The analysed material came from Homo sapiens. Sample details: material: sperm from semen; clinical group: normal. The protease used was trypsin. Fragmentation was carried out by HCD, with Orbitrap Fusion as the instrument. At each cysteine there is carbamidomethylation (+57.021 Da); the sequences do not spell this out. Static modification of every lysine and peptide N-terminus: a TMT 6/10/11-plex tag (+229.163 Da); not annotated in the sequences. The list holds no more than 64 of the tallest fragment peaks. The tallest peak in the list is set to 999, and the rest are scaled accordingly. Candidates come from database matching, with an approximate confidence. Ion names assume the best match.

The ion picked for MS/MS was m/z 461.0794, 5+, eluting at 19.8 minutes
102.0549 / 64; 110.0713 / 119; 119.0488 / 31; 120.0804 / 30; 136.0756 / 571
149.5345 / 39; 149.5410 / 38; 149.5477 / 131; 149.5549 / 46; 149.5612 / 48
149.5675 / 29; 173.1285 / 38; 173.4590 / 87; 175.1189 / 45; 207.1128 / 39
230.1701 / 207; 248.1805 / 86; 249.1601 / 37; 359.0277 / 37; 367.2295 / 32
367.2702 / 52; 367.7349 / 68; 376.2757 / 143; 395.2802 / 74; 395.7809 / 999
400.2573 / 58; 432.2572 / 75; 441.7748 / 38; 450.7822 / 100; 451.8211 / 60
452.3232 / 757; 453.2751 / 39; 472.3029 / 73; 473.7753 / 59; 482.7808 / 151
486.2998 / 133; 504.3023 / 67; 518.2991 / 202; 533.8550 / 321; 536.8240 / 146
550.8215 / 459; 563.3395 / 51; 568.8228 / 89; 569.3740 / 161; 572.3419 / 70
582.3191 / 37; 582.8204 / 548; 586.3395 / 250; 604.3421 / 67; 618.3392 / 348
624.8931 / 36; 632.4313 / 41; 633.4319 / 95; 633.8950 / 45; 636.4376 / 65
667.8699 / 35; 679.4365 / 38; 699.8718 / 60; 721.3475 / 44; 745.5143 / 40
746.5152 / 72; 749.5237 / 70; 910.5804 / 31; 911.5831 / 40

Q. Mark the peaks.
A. 395.7809 y3++, 452.3232 y4++, 136.0756 immonium Y, 582.8204 b6++, 618.3392 b7++, 533.8550 y5++, 230.1701 cleaved tag, 518.2991 b5++, 569.3740 y6++, 482.7808 b4++, 376.2757 y1, 432.2572 b3++, 367.7349 b2++, 102.0549 immonium E, 699.8718 b8++, 473.7753 b4-H2O++, 367.2702 y2++, 633.8950 y7++, 624.8931 y7-H2O++

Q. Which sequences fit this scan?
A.
- M(+15.99)KETAEAYLGKK, probability 0.99

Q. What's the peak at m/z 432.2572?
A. m/z 432.2572, ion b3++, the first 3 residues (MKE), charge 2+.

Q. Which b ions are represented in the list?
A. b2, b3, b4, b5, b6, b7 and b8.

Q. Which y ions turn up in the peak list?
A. y1, y2, y3, y4, y5, y6 and y7.

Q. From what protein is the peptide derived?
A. Endoplasmic reticulum chaperone BiP (HSPA5, P11021), residues 153 to 164.